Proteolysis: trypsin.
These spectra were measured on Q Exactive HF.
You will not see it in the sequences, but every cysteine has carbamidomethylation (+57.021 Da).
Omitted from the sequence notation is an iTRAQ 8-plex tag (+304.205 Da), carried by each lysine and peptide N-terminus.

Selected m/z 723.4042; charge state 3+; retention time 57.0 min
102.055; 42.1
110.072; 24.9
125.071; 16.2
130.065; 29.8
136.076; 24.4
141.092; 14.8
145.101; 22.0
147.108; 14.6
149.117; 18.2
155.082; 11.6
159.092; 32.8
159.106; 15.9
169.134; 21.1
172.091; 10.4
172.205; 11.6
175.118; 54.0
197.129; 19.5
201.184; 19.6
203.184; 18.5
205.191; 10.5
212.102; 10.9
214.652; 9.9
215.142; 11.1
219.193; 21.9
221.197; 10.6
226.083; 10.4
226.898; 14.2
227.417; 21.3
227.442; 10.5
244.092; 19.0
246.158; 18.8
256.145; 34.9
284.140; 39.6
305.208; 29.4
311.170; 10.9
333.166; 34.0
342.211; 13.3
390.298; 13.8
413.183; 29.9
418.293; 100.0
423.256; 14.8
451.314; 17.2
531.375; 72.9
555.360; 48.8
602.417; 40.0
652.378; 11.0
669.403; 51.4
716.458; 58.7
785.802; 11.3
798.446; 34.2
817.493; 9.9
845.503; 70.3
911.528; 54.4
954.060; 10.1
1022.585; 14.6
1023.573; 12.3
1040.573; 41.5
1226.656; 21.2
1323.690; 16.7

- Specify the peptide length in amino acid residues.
  16 residues long.

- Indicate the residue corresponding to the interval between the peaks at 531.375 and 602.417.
  Observed difference: 71.042. Matching residue: alanine (A). Residue mass: 71.037.

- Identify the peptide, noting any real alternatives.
  ILANEPWELENPVLAR [confident]

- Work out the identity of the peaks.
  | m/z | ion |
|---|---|
| 175.118 | y1+ |
| 246.158 | y2+ |
| 555.360 | y5+ |
| 669.403 | y6+ |
| 798.446 | y7+ |
| 911.528 | y8+ |
| 1040.573 | y9+ |
| 1226.656 | y10+ |
| 418.293 | b1+ |
| 531.375 | b2+ |
| 602.417 | b3+ |
| 716.458 | b4+ |
| 845.503 | b5+ |
| 342.211 | y3-NH3+ |
| 652.378 | y6-NH3+ |
| 390.298 | a1+ |
| 169.134 | internal-PV-CO |
| 197.129 | internal-PV |
| 212.102 | internal-NP |
| 226.083 | internal-NE-H2O |
| 244.092 | internal-NE |
| 256.145 | internal-PW-CO |
| 284.140 | internal-PW |
| 311.170 | internal-NPV |
| 413.183 | internal-EPW |
| 102.055 | immonium E |
| 159.092 | immonium W |

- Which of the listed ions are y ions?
  y1, y2, y5, y6, y7, y8, y9 and y10.